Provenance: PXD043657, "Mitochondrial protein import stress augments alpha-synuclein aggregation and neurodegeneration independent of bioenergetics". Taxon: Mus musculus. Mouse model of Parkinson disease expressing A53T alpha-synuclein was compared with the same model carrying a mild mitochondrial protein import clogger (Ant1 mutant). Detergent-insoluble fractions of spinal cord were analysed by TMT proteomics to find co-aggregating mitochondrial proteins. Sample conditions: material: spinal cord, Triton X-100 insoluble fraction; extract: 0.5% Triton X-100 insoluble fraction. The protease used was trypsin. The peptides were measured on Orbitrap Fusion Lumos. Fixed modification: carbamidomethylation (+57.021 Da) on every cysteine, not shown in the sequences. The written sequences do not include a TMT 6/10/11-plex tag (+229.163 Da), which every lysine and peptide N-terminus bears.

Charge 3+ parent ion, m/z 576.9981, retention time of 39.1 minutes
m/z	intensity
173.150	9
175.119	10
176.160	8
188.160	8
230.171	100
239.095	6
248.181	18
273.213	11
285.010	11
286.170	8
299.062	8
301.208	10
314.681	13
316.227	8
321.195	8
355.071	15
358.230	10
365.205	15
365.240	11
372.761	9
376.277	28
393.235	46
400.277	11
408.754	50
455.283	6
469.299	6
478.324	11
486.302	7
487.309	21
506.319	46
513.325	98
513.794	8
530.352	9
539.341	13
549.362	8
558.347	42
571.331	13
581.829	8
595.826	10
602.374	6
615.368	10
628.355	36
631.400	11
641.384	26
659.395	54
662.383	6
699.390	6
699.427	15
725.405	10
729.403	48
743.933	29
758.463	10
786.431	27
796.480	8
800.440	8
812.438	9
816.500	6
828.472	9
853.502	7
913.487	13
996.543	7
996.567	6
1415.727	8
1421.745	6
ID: KNDTSGEYK
Certainty: 75%
Other candidates: another sequence or form (prob. 25%)
Observed mass: 1727.972 Da
Identified fragments: 230.171: whole tag; 408.754: b3++; 376.277: y1; 539.341: y2; 913.487: y6; 725.405: y4; 595.826: b7++; 812.438: y5; 816.500: b3